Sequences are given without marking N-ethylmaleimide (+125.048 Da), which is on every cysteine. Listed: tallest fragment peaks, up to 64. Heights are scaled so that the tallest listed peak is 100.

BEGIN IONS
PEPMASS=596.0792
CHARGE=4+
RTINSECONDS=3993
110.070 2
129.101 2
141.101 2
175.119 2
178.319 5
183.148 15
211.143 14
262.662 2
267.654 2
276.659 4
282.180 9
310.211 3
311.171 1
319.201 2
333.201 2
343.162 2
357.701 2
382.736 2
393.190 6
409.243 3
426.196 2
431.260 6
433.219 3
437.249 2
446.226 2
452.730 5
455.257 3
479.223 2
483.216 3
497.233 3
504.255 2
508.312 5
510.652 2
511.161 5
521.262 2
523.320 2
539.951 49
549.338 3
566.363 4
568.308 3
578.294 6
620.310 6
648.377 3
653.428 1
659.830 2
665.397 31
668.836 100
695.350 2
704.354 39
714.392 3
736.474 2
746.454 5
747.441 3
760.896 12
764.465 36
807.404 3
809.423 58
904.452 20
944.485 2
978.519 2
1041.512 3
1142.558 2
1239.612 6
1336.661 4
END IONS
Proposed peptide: KQPTPLVPLAPPTHPSLVDSMR
Estimated confidence: firm
Elemental formula: C107H177N29O30S; Matched intensity: 88%; Backbone bonds with an ion: 14 of 21; Measured neutral mass: 2380.288 Da; Residues the ladder does not order: K1-T4, S16-D19, S20-M21
Marked peaks:
imm H	110.070
y1	175.119
int PL-CO	183.148
int PL	211.143
b5-H2O++	267.654
b5++	276.659
int PLA	282.180
int PLV	310.211
b6++	333.201
b7++	382.736
y3	393.190
int PTPL	409.243
b8++	431.260
int PPTH	433.219
b4-H2O	437.249
y12+++	446.226
y8++	452.730
b4	455.257
int PTPLV	508.312
y9++	521.262
b10++	523.320
y15+++	539.951
y11++	620.310
y12-H2O++	659.830
b6	665.397
y12++	668.836
y13-H2O++	695.350
y13++	704.354
a7	736.474
b7-H2O	746.454
b7-NH3	747.441
y14++	760.896
b7	764.465
y7	807.404
y15++	809.423
y8	904.452
y9	1041.512
y10	1142.558
y11	1239.612
y12	1336.661

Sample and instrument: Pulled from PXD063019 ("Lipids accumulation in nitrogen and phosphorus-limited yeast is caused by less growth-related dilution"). Species in the dataset: Yarrowia lipolytica and Rhodotorula toruloides. Recorded for this sample: strain: IFO0880; material: cells; method: label-free data-dependent acquisition, Orbitrap Fusion Lumos. Digestion enzyme: trypsin. Ions fragmented via HCD.